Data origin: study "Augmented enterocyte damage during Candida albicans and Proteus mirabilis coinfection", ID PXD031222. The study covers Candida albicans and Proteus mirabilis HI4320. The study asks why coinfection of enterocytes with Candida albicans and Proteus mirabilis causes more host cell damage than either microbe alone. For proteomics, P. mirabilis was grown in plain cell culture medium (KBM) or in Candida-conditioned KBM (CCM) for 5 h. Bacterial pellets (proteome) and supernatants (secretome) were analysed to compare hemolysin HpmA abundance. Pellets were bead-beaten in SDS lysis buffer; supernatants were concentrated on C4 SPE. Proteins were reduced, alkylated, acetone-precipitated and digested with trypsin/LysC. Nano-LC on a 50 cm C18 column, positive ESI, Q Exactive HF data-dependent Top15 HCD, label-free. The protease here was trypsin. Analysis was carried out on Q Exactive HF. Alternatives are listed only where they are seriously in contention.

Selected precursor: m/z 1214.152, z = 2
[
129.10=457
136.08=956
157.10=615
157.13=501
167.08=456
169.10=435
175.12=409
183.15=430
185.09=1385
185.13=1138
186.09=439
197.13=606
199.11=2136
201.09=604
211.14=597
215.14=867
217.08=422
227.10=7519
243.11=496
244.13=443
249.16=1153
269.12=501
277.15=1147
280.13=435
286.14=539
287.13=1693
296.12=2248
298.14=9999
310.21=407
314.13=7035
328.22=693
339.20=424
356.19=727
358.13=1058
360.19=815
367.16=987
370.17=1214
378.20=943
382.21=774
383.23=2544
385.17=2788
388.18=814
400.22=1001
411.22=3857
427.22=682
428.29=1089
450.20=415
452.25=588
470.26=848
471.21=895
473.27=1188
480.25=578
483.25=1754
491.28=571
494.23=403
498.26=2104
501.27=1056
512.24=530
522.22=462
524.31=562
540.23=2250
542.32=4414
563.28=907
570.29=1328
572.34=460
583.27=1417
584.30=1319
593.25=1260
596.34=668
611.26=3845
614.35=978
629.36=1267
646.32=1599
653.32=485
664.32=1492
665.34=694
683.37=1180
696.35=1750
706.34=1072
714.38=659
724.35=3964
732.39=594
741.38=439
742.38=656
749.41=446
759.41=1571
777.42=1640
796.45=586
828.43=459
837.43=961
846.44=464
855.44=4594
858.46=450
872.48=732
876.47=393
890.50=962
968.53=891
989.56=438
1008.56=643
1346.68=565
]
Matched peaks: imm(Y) = 136.08; internal GGQ = 243.11; a2 = 249.16; internal TGQ-H2O = 269.12; b2 = 277.15; internal PEA-H2O = 280.13; internal TGQ = 287.13; internal PES-H2O = 296.12; internal PEA = 298.14; internal TII-H2O = 310.21; internal PES = 314.13; internal TII = 328.22; internal GGQI = 356.19; internal DGGQ = 358.13; b3-H2O = 360.19; b3 = 378.20; internal SPEA = 385.17; internal TGQT = 388.18; internal ITGQ = 400.22; internal PEAL = 411.22; internal LPES = 427.22; y5-H2O = 524.31; internal PESPE = 540.23; y5 = 542.32; b5 = 563.28; internal PESPEA = 611.26; y6 = 629.36; b6-H2O = 646.32; b6 = 664.32; b7-H2O = 759.41; b7 = 777.42; y8-H2O = 837.43; y8 = 855.44; b8-H2O = 872.48; b8 = 890.50; y9 = 968.53; b9 = 989.56; b13 = 1346.68
Leading candidate: YITGQTIIVDGGQILPESPEALL
ID confidence: confident, 99%
Modified residues: none
Monoisotopic mass: 2426.2945 Da
Backbone bonds with an ion: 12 of 22
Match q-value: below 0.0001
Source protein: Probable short chain dehydrogenase (PMI3202, B4F158)
Precursor neutral mass: 2426.289 Da
Order not shown by the fragments: Y1-I2, G4-Q5, D10-Q13, P16-E17, P19-L23